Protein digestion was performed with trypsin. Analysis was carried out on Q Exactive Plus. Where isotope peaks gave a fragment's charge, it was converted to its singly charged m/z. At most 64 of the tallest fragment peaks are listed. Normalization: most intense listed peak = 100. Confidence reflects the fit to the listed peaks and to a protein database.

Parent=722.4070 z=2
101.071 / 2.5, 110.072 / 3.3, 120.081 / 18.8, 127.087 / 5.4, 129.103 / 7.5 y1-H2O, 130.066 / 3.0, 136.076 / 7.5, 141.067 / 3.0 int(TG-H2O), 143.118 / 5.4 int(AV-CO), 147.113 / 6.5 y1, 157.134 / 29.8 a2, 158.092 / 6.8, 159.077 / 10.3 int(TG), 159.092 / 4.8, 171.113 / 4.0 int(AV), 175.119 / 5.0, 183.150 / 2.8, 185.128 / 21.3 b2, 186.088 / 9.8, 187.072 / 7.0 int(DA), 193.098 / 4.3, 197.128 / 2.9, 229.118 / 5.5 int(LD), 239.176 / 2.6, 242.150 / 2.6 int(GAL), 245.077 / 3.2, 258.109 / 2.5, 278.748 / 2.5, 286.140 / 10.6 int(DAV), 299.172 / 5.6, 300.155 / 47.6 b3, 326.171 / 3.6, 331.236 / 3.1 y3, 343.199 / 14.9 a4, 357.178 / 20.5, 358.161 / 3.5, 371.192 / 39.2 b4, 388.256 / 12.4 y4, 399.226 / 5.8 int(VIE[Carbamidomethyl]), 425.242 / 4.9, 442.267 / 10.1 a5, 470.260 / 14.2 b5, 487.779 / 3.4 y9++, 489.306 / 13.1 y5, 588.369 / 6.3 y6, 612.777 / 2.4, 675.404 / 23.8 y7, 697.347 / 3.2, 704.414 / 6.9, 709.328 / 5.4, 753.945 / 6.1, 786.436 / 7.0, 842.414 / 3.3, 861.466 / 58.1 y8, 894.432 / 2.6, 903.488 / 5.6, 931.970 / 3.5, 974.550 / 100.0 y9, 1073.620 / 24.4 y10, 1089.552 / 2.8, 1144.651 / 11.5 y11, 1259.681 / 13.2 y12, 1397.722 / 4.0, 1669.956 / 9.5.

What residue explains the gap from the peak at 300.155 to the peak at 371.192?
The residue mass of alanine (A) is 71.037, which matches the gap of 71.037.

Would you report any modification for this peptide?
The answer is yes: carbamidomethylation on E7.

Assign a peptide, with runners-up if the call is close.
ALDAVIE[Carbamidomethyl]SVTGALK (prob. 90%)

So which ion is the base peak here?
The annotation at m/z 974.550 is y9, which stands for the last 9 residues (IESVTGALK), charge 1+.